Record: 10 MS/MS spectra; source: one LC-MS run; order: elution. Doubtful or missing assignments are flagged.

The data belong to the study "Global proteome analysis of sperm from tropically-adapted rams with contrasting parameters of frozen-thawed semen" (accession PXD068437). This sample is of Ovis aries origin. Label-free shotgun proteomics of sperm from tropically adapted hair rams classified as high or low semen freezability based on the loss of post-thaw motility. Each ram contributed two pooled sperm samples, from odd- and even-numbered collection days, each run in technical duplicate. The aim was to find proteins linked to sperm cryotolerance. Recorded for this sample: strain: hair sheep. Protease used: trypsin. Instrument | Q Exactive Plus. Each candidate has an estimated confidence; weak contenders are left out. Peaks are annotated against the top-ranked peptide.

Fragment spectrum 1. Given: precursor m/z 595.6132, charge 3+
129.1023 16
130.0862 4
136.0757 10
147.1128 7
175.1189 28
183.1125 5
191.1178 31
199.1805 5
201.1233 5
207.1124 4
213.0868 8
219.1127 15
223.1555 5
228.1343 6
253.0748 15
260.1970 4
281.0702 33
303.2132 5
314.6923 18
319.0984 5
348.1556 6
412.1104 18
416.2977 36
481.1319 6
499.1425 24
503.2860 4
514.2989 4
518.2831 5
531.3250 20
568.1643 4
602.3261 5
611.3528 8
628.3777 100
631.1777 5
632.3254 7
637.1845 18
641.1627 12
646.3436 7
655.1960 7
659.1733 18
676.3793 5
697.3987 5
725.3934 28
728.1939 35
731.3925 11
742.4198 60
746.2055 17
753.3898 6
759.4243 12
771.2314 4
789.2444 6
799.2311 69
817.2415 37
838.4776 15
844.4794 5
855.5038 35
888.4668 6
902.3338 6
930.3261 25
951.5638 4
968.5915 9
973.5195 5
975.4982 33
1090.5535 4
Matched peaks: y1 +R 175.1189 | y2 +K 303.2132 | y3 +L 416.2977 | y4 +D 531.3250 | y5 +P 628.3777 | y5++ 314.6923 | y6 +N 742.4198 | y7 +L 855.5038 | y8 +L 968.5915 | b2 +C[Pyro-carbamidomethyl]H 281.0702 | b3 +M 412.1104 | b4 +S 499.1425 | b5 +C[Carbamidomethyl] 659.1733 | b6 +S 746.2055 | b7 +A 817.2415 | b8 +L 930.3261 | y4-NH3 514.2989 | y5-NH3 611.3528 | y6-NH3 725.3934 | y7-NH3 838.4776 | y8-NH3 951.5638 | b4-H2O 481.1319 | b5-H2O 641.1627 | b6-H2O 728.1939 | b7-H2O 799.2311 | a2 253.0748 | a5 631.1777 | a7 789.2444 | a8 902.3338 | PD internal 213.0868 | LN internal 228.1343
Shortlist:
- C[Pyro-carbamidomethyl]HMSC[Carbamidomethyl]SALLNPDLKR, probability 75%
- something else, probability 25%

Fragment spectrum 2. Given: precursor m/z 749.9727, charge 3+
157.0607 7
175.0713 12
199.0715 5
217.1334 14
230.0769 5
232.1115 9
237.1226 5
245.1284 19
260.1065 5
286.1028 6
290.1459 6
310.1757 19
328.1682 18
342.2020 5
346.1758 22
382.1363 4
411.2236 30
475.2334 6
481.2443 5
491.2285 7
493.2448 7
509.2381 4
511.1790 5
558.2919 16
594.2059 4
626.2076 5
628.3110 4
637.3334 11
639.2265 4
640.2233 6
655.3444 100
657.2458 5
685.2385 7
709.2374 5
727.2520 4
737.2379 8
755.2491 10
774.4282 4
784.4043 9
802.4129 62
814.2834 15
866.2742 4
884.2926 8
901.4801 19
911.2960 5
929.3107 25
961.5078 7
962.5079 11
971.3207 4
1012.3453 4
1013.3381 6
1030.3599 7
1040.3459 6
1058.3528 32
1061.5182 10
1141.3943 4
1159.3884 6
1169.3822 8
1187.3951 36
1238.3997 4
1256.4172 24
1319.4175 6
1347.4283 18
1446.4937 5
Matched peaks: y2 +YK 310.1757 | y3 +T 411.2236 | y4 +F 558.2919 | y5 +P 655.3444 | y6 +F 802.4129 | y7 +V 901.4801 | y8 +C[Carbamidomethyl] 1061.5182 | b2 +SS 175.0713 | b6 685.2385 | b7 +E 814.2834 | b8 +D 929.3107 | b9 +E 1058.3528 | b10 +E 1187.3951 | b10++ 594.2059 | b11 +C[Carbamidomethyl] 1347.4283 | b12 +V 1446.4937 | y5-H2O 637.3334 | y6-H2O 784.4043 | b2-H2O 157.0607 | b3-H2O 286.1028 | b8-H2O 911.2960 | b9-H2O 1040.3459 | b10-H2O 1169.3822 | a6 657.2458 | a9 1030.3599 | FP-CO internal 217.1334 | C[Carbamidomethyl]V-CO internal 232.1115 | FP internal 245.1284 | C[Carbamidomethyl]V internal 260.1065 | PFT internal 346.1758 | ES[Formyl]H internal 382.1363 | FPFT internal 493.2448 | PFTY internal 509.2381 | EES[Formyl]H internal 511.1790
Shortlist:
- SSEES[Formyl]HEDEEC[Carbamidomethyl]VFPFTYK, probability 80%
- something else, probability 20%

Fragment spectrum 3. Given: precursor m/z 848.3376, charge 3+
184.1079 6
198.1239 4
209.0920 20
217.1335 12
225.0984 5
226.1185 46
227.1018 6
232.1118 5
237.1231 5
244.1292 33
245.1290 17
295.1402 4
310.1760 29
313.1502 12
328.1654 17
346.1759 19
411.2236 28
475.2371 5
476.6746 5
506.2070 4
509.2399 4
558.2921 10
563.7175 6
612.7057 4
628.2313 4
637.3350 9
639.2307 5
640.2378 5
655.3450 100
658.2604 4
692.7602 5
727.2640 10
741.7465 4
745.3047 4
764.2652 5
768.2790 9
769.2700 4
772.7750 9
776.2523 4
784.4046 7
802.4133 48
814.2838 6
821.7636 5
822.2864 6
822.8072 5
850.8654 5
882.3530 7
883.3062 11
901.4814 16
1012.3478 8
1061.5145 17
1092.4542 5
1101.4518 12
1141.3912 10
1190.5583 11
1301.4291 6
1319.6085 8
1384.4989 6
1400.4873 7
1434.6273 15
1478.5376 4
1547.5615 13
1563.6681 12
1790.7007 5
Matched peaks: y2 +YK 310.1760 | y3 +T 411.2236 | y4 +F 558.2921 | y5 +P 655.3450 | y6 +F 802.4133 | y7 +V 901.4814 | y8 +C[Carbamidomethyl] 1061.5145 | y9 +E 1190.5583 | y10 +E 1319.6085 | y11 +D 1434.6273 | y12 +E 1563.6681 | y13++ +H 850.8654 | b2 +DK 244.1292 | b10++ 612.7057 | b12++ +EE 741.7465 | b13++ +C[Carbamidomethyl] 821.7636 | y5-H2O 637.3350 | y6-H2O 784.4046 | y18-H3PO4++ 1101.4518 | b2-H2O 226.1185 | b2-NH3 227.1018 | b3-H3PO4 313.1502 | b7-H3PO4 745.3047 | b8-H3PO4 882.3530 | b9-H3PO4++ 506.2070 | b10-H3PO4++ 563.7175 | b12-H3PO4++ 692.7602 | b13-H3PO4++ 772.7750 | FP-CO internal 217.1335 | SH internal 225.0984 | FP internal 245.1290 | PFT-H2O internal 328.1654 | PFT internal 346.1759 | PFTY internal 509.2399
Shortlist:
- DKS[Phospho]SEESHEDEEC[Carbamidomethyl]VFPFTYK, probability 55%
- DKSS[Phospho]EESHEDEEC[Carbamidomethyl]VFPFTYK, probability 25%
- DKSSEES[Phospho]HEDEEC[Carbamidomethyl]VFPFTYK, probability 20%
The doubt is over which residue is modified.

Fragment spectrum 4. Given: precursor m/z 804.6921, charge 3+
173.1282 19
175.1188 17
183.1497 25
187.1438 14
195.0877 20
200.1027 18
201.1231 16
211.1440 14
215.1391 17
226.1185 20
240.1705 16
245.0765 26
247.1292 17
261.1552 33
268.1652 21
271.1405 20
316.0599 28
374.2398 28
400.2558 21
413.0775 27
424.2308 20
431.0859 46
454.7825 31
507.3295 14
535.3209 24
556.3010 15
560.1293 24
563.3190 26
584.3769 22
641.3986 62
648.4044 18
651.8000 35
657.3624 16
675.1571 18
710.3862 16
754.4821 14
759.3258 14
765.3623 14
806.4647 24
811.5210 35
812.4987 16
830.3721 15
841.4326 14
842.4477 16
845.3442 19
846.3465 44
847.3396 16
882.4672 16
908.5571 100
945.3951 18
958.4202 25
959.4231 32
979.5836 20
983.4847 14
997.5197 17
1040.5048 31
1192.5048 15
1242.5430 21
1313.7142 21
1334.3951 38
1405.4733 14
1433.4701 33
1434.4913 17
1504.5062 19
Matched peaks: y2 +NK 261.1552 | y3 +I 374.2398 | y5 +PI 584.3769 | y6 +G 641.3986 | y7 +I 754.4821 | y9 +PG 908.5571 | y9++ 454.7825 | b3 +C[Pyro-carbamidomethyl]GD 316.0599 | b4 +D 431.0859 | b5 +E 560.1293 | b6 +D 675.1571 | b12 1334.3951 | b13 +V 1433.4701 | b14 +A 1504.5062 | b4-H2O 413.0775 | a13 1405.4733 | APG internal 226.1185 | VAP internal 268.1652 | PGIGPI internal 535.3209
Shortlist:
- C[Pyro-carbamidomethyl]GDDEDC[Carbamidomethyl]FTGHGVAPGIGPIINK, probability 70%
- something else, probability 30%

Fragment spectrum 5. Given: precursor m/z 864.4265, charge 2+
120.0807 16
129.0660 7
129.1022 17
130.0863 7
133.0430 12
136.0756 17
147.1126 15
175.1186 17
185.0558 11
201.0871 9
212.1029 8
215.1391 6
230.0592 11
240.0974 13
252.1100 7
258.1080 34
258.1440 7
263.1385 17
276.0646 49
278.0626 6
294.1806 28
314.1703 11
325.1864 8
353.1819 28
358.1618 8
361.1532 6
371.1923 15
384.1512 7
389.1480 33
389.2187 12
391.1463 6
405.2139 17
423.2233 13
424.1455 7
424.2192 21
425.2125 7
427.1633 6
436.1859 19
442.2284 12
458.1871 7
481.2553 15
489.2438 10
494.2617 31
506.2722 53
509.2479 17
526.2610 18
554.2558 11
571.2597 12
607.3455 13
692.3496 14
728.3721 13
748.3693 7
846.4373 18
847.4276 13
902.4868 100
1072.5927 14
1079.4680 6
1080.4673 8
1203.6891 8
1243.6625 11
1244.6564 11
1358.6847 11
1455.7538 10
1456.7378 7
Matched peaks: y1 +R 175.1186 | y4 +PAY 506.2722 | y5 +W 692.3496 | y7 +PL 902.4868 | y9 +GL 1072.5927 | y11 +GN 1243.6625 | y12 +N[Deamidated] 1358.6847 | y13++ +P 728.3721 | y4-NH3 489.2438 | GNPN[Deamidated] internal 384.1512 | PN[Deamidated]GNGL internal 554.2558 | Y immonium 136.0756 | y11 iso1 1244.6564
Shortlist:
- TGNPN[Deamidated]GNGLPLWPAYR, probability 70%
- TGNPNGN[Deamidated]GLPLWPAYR, probability 30%
The doubt is over which residue is modified.

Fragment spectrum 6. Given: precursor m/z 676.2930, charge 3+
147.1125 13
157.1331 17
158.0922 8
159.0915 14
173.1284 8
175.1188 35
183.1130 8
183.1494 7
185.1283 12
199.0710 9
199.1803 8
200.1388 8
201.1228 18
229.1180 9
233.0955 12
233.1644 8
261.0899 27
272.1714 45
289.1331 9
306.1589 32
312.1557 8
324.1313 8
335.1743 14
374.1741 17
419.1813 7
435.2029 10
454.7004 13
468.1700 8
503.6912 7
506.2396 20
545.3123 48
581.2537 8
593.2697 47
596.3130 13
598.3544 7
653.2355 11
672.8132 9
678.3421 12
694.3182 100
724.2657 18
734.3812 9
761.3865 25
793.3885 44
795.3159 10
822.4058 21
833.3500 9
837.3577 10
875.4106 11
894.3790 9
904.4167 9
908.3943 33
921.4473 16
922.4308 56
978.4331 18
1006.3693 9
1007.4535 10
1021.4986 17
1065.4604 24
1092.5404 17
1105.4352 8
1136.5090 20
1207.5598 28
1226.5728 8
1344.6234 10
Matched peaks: y1 +R 175.1188 | y2 +M 306.1589 | y3 +E 435.2029 | y4 +A 506.2396 | y5 +S 593.2697 | y6 +T 694.3182 | y7 +V 793.3885 | y8 +E 922.4308 | y9 +V 1021.4986 | y10 +A 1092.5404 | y11 +D 1207.5598 | y12 +H 1344.6234 | y12++ 672.8132 | b2 +IA 185.1283 | b8++ 468.1700 | b9 +A 1006.3693 | b9++ 503.6912 | b10 +V 1105.4352 | y1-NH3 158.0922 | y2-NH3 289.1331 | y8-H2O 904.4167 | b8-H3PO4 837.3577 | b8-H3PO4++ 419.1813 | b9-H3PO4 908.3943 | b9-H3PO4++ 454.7004 | b10-H3PO4 1007.4535 | b11-H3PO4 1136.5090 | a2 157.1331 | a3 324.1313 | VT-CO internal 173.1284 | VT-H2O internal 183.1130 | VT internal 201.1228 | VE internal 229.1180 | EM-CO internal 233.0955 | EM internal 261.0899
Shortlist:
- IAS[Phospho]EMAHDAVEVTSAEMR, probability 95%

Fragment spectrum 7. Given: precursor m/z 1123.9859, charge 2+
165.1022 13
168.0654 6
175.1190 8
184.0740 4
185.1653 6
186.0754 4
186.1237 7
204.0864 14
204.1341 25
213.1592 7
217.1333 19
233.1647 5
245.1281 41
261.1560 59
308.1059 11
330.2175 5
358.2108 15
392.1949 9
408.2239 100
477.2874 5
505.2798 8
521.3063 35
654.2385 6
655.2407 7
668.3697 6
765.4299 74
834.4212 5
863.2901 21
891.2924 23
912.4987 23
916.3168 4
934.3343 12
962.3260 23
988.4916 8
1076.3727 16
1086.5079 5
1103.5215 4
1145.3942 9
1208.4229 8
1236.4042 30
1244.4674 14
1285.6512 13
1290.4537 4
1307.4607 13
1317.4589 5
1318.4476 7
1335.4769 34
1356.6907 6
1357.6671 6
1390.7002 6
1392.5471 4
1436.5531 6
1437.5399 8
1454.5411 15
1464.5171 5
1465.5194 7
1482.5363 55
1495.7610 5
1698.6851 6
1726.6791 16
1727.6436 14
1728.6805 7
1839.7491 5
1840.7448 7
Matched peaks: y2 +GK 204.1341 | y3 +G 261.1560 | y4 +F 408.2239 | y5 +I 521.3063 | y6 +F 668.3697 | y7 +P 765.4299 | y8 +F 912.4987 | y11 +NC[Carbamidomethyl]V 1285.6512 | y12 +A 1356.6907 | b2 +FC[Carbamidomethyl] 308.1059 | b7 891.2924 | b8 +A 962.3260 | b9 +N 1076.3727 | b10 +C[Carbamidomethyl] 1236.4042 | b11 +V 1335.4769 | b12 +F 1482.5363 | b14 +PF 1726.6791 | b15 +I 1839.7491 | y2-H2O 186.1237 | b11-H2O 1317.4589 | b11-NH3 1318.4476 | b12-H2O 1464.5171 | b12-NH3 1465.5194 | a8 934.3343 | a12 1454.5411 | FP-CO internal 217.1333 | FP internal 245.1281 | PFI internal 358.2108 | FPF internal 392.1949 | FPFI internal 505.2798 | b15 iso1 1840.7448
Shortlist:
- FC[Carbamidomethyl]S[Formyl]ESDHANC[Carbamidomethyl]VFPFIFGGK, probability 45%
- FC[Carbamidomethyl]SES[Formyl]DHANC[Carbamidomethyl]VFPFIFGGK, probability 45%
- something else, probability 10%
The doubt is over which residue is modified.

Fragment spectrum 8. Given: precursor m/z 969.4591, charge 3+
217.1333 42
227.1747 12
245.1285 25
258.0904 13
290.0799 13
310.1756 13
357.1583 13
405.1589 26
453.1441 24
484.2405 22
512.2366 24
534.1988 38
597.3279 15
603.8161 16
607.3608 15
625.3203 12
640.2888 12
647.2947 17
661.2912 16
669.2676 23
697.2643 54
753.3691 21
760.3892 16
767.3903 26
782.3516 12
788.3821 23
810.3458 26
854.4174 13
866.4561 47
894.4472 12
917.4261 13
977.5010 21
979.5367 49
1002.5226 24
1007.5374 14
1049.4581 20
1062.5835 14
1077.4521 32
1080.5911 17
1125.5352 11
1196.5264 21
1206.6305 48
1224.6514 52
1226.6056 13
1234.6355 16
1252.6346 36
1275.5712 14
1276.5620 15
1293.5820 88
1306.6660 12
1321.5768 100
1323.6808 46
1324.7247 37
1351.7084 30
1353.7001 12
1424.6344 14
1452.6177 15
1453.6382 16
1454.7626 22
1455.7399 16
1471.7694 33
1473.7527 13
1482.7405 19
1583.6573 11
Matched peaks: y2 +YK 310.1756 | y4 +SS 484.2405 | y5 +I 597.3279 | y6 +Y 760.3892 | y8 +C[Carbamidomethyl]E 1049.4581 | y9 +F 1196.5264 | y10 +P 1293.5820 | y10++ 647.2947 | y11 +M 1424.6344 | b2 +II 227.1747 | b6 607.3608 | b7 +C[Carbamidomethyl] 767.3903 | b8 +V 866.4561 | b9 +L 979.5367 | b10 +T 1080.5911 | b12 +S[Formyl]G 1252.6346 | b13 +V 1351.7084 | b14 +M 1482.7405 | y10-H2O 1275.5712 | y10-NH3 1276.5620 | b10-H2O 1062.5835 | b12-H2O 1234.6355 | PFC[Carbamidomethyl] internal 405.1589 | C[Carbamidomethyl]EY internal 453.1441 | PFC[Carbamidomethyl]E internal 534.1988 | PFC[Carbamidomethyl]EY internal 697.2643 | PFC[Carbamidomethyl]EYI internal 810.3458
Shortlist:
- IISGVHC[Carbamidomethyl]VLTS[Formyl]GVMMPFC[Carbamidomethyl]EYISSYK, probability 45%
- IISGVHC[Carbamidomethyl]VLTSGVMMPFC[Carbamidomethyl]EYIS[Formyl]SYK, probability 20%
- IISGVHC[Carbamidomethyl]VLTSGVMMPFC[Carbamidomethyl]EYISS[Formyl]YK, probability 20%
- something else, probability 15%
The doubt is over which residue is modified.

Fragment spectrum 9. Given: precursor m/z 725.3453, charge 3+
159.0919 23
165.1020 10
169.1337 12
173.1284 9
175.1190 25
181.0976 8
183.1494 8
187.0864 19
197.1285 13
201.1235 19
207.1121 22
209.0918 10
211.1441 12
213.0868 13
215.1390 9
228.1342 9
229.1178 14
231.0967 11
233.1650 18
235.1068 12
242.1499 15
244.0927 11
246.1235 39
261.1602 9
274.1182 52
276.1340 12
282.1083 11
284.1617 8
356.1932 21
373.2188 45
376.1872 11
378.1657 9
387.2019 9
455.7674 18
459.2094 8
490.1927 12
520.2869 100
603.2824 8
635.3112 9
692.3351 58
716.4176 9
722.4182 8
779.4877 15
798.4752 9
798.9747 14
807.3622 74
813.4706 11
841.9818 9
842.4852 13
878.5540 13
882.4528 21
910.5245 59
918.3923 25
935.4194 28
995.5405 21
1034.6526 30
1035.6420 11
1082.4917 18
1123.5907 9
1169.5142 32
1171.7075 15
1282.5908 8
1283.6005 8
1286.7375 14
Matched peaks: y1 +R 175.1190 | y3 +PT 373.2188 | y4 +F 520.2869 | y5 +D 635.3112 | y6 +G 692.3351 | y7 +D 807.3622 | y8 +Q 935.4194 | y9 +F 1082.4917 | y10 +S 1169.5142 | b2 +SW 274.1182 | b3 +L 387.2019 | y3-NH3 356.1932 | y8-NH3 918.3923 | y8-H2O++ 459.2094 | a2 246.1235 | LS-CO internal 173.1284 | LS internal 201.1235 | SF-CO internal 207.1121 | TE-H2O internal 213.0868 | TE internal 231.0967 | FL-CO internal 233.1650 | SF internal 235.1068 | LQ internal 242.1499 | QD internal 244.0927 | FL internal 261.1602 | FQ internal 276.1340 | TEF internal 378.1657 | W immonium 159.0919
Shortlist:
- SWLQTEFLSFQDGDFPTR, probability 99%

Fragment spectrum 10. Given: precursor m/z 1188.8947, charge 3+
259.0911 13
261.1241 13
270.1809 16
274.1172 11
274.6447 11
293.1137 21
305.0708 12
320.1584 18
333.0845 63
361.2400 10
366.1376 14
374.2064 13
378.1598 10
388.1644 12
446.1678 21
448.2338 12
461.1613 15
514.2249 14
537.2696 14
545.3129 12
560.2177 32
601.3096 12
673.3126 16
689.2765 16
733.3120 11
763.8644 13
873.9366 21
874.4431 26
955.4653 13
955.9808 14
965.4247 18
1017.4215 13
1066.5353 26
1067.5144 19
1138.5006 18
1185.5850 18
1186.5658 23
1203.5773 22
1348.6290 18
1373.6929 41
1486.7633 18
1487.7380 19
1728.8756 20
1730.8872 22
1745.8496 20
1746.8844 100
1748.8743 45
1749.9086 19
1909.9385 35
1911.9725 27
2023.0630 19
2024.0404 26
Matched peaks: y3 +TIK 361.2400 | y8 1066.5353 | y9 +H 1203.5773 | y11 +GL 1373.6929 | y12 +L 1486.7633 | y14 +PY 1746.8844 | y14++ 873.9366 | y15 +Y 1909.9385 | y15++ 955.4653 | y16 +I 2023.0630 | b3 +NLC[Carbamidomethyl] 388.1644 | b5 +GD 560.2177 | y4-H2O 545.3129 | y9-H2O 1185.5850 | y9-NH3 1186.5658 | y14-H2O 1728.8756 | GVI internal 270.1809 | YGV internal 320.1584 | C[Carbamidomethyl]GD internal 333.0845 | IYP internal 374.2064 | LC[Carbamidomethyl]GD internal 446.1678 | IYPY internal 537.2696 | y14++ iso1 874.4431
Shortlist:
- NLC[Carbamidomethyl]GDLYEEEYGVIYPYLGLHTEC[Carbamidomethyl]LW[Oxidation]TIK, probability 40%
- something else, probability 60%